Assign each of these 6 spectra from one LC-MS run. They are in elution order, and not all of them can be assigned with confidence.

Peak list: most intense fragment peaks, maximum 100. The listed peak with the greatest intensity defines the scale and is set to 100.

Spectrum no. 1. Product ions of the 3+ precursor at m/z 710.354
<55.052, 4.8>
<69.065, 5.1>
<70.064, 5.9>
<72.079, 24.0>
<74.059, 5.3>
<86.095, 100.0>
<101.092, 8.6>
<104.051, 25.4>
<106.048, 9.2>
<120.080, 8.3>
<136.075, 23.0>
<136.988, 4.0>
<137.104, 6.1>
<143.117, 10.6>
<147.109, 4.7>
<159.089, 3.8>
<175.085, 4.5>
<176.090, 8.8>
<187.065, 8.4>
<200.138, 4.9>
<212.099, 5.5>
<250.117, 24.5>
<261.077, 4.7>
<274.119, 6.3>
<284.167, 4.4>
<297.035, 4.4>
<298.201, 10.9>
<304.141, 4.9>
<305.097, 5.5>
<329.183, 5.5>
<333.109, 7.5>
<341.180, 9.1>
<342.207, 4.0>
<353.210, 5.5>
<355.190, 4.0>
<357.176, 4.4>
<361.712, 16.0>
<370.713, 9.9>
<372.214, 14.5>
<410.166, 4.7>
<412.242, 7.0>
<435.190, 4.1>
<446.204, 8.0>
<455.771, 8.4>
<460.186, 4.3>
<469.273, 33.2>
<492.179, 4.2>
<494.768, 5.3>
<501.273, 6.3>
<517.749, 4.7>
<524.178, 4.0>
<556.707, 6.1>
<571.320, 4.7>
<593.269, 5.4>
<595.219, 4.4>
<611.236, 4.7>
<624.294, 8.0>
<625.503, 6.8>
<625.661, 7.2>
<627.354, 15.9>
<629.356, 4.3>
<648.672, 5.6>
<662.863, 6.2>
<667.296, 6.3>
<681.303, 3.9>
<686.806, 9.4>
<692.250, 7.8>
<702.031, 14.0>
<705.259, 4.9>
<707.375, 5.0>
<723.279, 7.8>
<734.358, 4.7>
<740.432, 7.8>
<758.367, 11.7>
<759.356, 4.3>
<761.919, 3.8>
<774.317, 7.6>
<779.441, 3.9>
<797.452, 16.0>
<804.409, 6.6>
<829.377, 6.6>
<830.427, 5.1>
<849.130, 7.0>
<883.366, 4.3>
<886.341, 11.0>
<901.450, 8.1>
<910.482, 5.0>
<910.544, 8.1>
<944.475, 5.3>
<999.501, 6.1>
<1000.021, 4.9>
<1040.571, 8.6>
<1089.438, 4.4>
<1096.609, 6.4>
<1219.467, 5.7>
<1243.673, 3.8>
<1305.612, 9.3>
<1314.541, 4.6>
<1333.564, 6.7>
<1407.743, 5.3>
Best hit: NYLDAQYYGEIGIGTPPQK picked at isotope +2 (tentative, 50%); or N[+0.9840]YLDAQYYGEIGIGTPPQK picked at isotope +1 (doubtful, 20%)
What each peak is under the best match:
70.064	immonium P
74.059	y1++
86.095	immonium L/I
136.075	immonium Y
250.117	a2
329.183	int. GIGT
357.176	int. GEIG
361.712	y7-H2O++
370.713	y7++
455.771	y9++
469.273	y4
627.354	y6
740.432	y7
779.441	y8-H2O
797.452	y8
910.544	y9
1096.609	y11

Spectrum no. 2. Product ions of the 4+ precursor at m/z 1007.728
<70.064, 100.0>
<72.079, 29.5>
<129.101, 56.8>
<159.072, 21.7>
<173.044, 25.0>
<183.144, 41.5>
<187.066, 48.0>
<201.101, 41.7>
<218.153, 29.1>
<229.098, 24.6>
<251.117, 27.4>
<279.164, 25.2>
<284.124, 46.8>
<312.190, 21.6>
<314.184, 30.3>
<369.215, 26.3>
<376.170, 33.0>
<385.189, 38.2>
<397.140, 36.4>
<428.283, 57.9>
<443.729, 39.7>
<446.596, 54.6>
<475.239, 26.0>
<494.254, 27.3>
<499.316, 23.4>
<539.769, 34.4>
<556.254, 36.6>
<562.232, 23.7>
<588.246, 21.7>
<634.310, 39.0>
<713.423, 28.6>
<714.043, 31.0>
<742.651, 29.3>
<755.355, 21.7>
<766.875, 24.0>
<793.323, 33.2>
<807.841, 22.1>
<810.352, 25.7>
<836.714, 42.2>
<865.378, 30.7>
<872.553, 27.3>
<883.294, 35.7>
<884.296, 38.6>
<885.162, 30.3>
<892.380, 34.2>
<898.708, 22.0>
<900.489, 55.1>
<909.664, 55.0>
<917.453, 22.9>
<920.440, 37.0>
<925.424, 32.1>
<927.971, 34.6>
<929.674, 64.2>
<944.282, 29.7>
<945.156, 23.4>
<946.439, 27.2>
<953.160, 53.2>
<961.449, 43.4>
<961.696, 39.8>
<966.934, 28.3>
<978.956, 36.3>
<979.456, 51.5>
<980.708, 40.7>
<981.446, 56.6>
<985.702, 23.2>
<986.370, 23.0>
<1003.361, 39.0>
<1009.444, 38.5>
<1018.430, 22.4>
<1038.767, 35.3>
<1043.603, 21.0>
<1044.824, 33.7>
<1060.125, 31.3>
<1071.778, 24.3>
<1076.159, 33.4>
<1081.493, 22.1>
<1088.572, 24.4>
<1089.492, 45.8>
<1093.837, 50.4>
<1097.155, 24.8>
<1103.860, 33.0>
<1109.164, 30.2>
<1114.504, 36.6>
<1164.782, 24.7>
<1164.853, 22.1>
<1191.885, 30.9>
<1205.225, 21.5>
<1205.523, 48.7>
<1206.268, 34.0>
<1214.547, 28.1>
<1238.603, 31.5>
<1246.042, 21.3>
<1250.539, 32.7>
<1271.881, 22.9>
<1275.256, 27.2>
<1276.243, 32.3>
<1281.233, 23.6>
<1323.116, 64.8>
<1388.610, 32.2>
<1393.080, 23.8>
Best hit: DAPM[+15.9949]FVVGVNEHEYKPELDIVSNASC[+57.0215]TTNC[+57.0215]LAPLAK with a sodium ion in place of a proton (+21.982 Da) (unlocalised) (doubtful, 20%); or DAPMFVVGVNEH[+15.9949]EYKPELDIVSNASC[+57.0215]TTNC[+57.0215]LAPLAK with a sodium ion in place of a proton (+21.982 Da) (unlocalised) (doubtful, 15%); or DAPMFVVGVNEHEYKP[+15.9949]ELDIVSNASC[+57.0215]TTNC[+57.0215]LAPLAK with a sodium ion in place of a proton (+21.982 Da) (unlocalised) (doubtful, 5%)
What each peak is under the best match:
70.064	immonium P
72.079	immonium V
129.101	y1-H2O
218.153	y2
284.124	b3
428.283	y4
499.316	y5
836.714	b22+++
978.956	y18++
979.456	y18++ iso1
1088.572	y10

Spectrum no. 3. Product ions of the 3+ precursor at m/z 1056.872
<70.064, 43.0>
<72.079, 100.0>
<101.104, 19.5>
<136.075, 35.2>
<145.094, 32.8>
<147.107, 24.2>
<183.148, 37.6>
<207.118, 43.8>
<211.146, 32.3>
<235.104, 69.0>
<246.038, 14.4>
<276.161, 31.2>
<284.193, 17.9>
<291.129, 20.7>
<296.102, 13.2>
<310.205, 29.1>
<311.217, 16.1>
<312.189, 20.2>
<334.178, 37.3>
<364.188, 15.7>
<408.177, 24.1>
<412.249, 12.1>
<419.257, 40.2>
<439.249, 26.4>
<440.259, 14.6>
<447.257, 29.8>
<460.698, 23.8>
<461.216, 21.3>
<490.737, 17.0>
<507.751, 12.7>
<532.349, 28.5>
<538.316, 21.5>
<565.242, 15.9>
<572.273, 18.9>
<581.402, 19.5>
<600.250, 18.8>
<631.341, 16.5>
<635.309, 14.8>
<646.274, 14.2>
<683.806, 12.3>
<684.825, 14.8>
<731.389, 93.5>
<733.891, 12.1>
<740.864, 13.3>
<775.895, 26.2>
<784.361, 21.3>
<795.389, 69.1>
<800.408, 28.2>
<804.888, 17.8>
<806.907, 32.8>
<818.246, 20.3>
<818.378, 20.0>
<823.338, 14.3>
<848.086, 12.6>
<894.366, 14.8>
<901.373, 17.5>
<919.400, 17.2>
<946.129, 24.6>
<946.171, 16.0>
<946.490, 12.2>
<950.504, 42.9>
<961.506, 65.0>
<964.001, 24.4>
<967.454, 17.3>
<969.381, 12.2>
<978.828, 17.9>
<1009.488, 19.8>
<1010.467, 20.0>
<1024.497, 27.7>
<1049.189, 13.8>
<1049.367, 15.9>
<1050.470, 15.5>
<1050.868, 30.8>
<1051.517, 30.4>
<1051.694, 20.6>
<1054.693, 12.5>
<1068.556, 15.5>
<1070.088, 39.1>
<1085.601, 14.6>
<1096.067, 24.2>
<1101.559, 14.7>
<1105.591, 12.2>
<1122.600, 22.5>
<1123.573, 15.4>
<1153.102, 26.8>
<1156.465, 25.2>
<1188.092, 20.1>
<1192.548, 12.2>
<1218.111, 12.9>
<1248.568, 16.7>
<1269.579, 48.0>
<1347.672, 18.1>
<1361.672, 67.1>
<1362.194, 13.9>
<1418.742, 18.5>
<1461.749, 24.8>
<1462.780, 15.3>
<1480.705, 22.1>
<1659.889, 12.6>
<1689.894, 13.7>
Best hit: YAVIC[+57.0215]QENGLVPIVEPEILVDGPHDIEK plus a sodium ion in place of a proton (+21.982 Da), site not determined (tentative, 40%)
What each peak is:
70.064	immonium P
72.079	immonium V
136.075	immonium Y
235.104	b2
276.161	y2
334.178	b3
447.257	b4
731.389	y13++
795.389	y7
806.907	y14++
961.506	y17++
978.828	y26+++
1009.488	y9
1050.868	precursor-H2O+++
1096.067	y20++
1122.600	y10
1153.102	y21++
1347.672	y12-NH3
1361.672	y24++
1461.749	y13

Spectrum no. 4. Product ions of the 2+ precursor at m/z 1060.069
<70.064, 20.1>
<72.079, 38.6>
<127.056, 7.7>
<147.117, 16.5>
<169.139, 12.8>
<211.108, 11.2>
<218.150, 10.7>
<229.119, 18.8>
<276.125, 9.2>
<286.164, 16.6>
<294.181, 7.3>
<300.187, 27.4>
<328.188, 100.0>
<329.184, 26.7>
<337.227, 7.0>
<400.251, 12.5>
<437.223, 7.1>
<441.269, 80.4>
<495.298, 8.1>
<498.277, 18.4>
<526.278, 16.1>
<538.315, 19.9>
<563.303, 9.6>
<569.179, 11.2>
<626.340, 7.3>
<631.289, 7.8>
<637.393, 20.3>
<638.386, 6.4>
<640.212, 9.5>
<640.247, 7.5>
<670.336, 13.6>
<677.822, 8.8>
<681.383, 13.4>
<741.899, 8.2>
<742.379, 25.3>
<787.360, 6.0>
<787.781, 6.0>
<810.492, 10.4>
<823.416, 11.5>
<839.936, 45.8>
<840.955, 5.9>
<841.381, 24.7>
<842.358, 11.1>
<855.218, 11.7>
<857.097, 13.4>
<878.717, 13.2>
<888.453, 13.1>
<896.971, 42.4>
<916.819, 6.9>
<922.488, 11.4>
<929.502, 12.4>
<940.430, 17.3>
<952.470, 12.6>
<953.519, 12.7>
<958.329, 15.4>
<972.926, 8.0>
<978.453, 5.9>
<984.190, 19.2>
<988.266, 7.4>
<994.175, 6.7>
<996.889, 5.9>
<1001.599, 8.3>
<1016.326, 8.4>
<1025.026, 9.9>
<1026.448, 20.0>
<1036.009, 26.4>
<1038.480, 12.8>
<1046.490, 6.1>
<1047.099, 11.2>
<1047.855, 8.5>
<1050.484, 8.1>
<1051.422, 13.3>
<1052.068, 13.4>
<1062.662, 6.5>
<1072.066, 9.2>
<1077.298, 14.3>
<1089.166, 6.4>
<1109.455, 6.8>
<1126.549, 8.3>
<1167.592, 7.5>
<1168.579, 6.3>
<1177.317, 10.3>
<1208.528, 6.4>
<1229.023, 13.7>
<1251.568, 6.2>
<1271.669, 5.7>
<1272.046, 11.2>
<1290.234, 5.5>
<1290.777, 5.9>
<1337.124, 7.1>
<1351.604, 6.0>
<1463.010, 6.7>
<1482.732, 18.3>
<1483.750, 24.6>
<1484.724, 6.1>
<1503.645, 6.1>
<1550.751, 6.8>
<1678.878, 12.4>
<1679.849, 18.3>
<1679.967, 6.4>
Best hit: [+27.9949]-SLVLPVPAFNVINGGSHAGNK (doubtful, 35%)
What each peak is:
70.064	immonium P
72.079	immonium V
211.108	b2-H2O
229.119	b2
294.181	int. PVP
300.187	a3
328.188	b3
441.269	b4
526.278	y5
538.315	b5
637.393	b6
670.336	y7
839.936	y17++
841.381	y9
1167.592	y12
1482.732	y15
1678.878	y17

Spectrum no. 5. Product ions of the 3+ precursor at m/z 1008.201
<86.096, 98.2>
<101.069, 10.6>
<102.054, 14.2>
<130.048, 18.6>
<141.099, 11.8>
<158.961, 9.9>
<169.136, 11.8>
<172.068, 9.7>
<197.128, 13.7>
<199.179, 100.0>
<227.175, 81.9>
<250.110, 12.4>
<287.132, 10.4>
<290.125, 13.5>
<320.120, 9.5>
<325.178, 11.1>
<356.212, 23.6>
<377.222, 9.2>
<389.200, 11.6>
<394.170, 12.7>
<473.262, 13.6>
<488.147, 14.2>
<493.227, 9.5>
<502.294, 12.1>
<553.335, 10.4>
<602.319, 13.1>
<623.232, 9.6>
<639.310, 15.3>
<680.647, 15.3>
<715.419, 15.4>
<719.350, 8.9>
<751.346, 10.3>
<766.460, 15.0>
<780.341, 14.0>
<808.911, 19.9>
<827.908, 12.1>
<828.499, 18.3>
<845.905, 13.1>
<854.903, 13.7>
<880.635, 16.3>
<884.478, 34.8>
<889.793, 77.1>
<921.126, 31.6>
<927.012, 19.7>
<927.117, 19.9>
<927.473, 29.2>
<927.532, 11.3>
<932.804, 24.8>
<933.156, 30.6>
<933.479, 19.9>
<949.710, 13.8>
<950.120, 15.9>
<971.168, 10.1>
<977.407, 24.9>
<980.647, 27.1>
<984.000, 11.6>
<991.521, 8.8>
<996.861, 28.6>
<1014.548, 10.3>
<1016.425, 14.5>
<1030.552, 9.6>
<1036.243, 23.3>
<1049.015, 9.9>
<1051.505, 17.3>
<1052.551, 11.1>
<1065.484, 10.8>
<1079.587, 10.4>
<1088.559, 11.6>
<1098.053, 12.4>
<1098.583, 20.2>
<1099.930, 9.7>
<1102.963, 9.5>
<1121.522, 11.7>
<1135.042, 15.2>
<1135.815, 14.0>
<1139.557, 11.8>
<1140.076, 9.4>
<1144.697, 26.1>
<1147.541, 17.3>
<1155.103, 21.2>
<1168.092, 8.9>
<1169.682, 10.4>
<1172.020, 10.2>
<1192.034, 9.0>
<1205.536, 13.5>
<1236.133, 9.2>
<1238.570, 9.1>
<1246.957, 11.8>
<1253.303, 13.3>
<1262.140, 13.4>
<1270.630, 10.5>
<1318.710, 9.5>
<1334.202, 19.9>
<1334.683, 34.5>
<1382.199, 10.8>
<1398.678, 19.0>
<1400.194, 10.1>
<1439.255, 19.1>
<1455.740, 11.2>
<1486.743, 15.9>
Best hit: unassigned

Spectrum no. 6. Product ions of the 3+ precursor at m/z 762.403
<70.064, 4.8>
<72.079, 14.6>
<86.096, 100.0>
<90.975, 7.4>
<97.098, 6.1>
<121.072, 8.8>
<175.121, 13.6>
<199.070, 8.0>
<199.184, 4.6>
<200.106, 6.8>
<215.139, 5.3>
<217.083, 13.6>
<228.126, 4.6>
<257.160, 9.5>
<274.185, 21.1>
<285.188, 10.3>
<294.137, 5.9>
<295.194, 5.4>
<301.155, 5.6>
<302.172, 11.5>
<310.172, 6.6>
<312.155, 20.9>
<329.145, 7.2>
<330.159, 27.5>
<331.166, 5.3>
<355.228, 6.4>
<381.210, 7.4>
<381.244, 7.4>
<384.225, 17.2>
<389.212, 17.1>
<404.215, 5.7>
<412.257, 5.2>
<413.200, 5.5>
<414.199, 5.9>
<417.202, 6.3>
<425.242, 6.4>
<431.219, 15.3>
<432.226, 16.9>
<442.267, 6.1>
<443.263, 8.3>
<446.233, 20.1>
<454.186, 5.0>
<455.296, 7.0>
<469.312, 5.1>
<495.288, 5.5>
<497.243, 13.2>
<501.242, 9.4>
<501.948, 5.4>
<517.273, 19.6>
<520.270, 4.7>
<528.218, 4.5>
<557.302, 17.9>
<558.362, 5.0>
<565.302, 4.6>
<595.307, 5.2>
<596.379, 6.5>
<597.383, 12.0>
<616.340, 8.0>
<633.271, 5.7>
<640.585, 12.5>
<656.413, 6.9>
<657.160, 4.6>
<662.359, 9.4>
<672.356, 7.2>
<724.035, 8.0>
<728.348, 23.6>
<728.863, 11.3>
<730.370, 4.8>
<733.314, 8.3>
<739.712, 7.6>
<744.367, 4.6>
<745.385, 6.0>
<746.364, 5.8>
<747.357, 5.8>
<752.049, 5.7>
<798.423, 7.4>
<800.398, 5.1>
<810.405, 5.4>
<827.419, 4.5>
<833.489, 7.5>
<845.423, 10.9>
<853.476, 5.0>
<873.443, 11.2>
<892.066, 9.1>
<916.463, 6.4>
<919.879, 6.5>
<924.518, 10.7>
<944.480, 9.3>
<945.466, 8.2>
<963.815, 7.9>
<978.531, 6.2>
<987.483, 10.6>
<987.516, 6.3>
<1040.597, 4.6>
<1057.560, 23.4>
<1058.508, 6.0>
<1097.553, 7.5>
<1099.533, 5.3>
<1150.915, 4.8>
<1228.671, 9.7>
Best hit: [+27.9949]-STLTDSLVAAAGIIAQEVAGDVR (leaning, 75%); or S[+27.9949]TLTDSLVAAAGIIAQEVAGDVR (doubtful, 10%)
What each peak is under the best match:
72.079	immonium V
86.096	immonium L/I
175.121	y1
199.070	b2-H2O
215.139	int. TL
217.083	b2
257.160	y2-NH3
274.185	y2
302.172	a3
312.155	b3-H2O
329.145	int. AQE
389.212	y3
413.200	b4-H2O
431.219	b4
446.233	y4
517.273	y5
616.340	y6
633.271	b6
728.348	b7-H2O
745.385	y7
746.364	b7
827.419	b8-H2O
845.423	b8
873.443	y8
916.463	b9
944.480	y9
978.531	y20++
987.483	b10
1057.560	y10
1097.553	b12-H2O

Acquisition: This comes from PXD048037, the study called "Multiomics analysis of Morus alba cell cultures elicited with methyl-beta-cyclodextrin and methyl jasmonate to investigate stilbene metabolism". The biological source of the sample is Morus alba. Sample details: material: suspension culture cells; extract: total protein, phenol extraction, tryptic digest; time: 24 h. The digestion used trypsin. How were the spectra acquired? On 6550 iFunnel Q-TOF LC/MS, using CID.